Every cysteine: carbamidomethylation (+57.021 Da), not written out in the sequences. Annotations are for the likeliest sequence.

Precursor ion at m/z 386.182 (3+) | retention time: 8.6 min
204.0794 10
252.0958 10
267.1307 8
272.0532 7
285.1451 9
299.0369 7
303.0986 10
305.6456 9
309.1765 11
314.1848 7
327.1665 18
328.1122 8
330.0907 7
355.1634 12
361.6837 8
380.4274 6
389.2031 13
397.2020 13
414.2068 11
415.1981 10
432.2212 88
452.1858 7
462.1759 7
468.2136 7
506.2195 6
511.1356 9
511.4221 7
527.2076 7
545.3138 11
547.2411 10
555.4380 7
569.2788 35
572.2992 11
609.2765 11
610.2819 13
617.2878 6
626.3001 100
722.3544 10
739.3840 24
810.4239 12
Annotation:
* 432.2212 = y3 +QER
* 569.2788 = y4 +H
* 285.1451 = y4^2
* 626.3001 = y5 +G
* 739.3840 = y6 +I
* 810.4239 = y7 +A
* 414.2068 = y3-H2O
* 415.1981 = y3-NH3
* 609.2765 = y5-NH3
* 722.3544 = y6-NH3
* 361.6837 = y6-NH3^2
* 397.2020 = y7-NH3^2
* 452.1858 = int(GHQE)
Likeliest peptide: WCAIGHQER
Estimated probability: 0.99
Mods: only the fixed ones
Calculated monoisotopic mass: 1155.5244 Da
Explained intensity: 58%
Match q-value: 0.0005
Measured neutral mass: 1155.524 Da
Order taken from the database: W1-C2, Q7-R9

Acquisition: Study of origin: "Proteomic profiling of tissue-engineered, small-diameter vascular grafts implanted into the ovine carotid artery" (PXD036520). Derived from Ovis aries. Proteolytic enzyme: trypsin. The mass spectrometer was timsTOF Pro.